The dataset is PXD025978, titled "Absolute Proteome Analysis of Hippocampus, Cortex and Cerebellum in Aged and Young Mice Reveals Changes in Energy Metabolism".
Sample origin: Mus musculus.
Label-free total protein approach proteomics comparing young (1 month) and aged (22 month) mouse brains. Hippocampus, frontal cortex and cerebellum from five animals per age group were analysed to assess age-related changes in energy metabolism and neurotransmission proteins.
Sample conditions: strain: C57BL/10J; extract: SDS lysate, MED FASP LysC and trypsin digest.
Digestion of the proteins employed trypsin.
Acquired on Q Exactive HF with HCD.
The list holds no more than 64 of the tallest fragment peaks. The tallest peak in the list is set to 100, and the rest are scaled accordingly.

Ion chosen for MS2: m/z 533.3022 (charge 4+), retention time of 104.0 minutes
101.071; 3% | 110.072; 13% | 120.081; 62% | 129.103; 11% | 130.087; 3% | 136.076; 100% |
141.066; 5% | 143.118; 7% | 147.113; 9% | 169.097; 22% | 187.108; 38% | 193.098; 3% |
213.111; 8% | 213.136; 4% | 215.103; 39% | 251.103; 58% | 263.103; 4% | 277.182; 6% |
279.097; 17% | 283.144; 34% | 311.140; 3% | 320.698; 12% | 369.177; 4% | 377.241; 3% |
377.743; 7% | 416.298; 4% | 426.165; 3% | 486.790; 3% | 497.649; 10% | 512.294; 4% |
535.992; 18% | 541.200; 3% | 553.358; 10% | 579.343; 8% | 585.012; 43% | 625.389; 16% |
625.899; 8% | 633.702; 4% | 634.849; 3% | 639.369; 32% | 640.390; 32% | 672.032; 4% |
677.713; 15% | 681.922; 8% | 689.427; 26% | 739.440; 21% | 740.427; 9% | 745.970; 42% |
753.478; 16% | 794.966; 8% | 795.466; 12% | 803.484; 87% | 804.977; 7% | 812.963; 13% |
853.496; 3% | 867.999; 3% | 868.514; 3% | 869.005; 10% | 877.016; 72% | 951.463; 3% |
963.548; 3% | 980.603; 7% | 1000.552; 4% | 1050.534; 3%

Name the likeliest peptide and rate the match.
VDYFDLQRLGGLLSHLRK
Confidence: secure

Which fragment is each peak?
  101.07 imm(Q)
  110.07 imm(H)
  120.08 imm(F)
  129.10 y1-H2O
  130.09 y1-NH3
  136.08 imm(Y)
  147.11 y1
  187.11 a2
  215.10 b2
  251.10 int DY-CO
  263.10 int FD
  277.18 y4++
  279.10 int DY
  283.14 int YF-CO
  311.14 int YF
  320.70 y5++
  377.24 y6++
  416.30 y3
  426.17 int DYF
  497.65 y13+++
  535.99 y14+++
  553.36 y4
  585.01 y15+++
  639.37 y16+++
  640.39 y5
  677.71 y17+++
  689.43 y12++
  745.97 y13++
  753.48 y6
  794.97 y14-NH3++
  795.47 y14-NH3++ iso1
  803.48 y14++
  877.02 y15++
  980.60 y9

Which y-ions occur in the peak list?
y1, y3, y4, y5, y6, y9, y12, y13, y14, y15, y16 and y17.

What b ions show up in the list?
b2.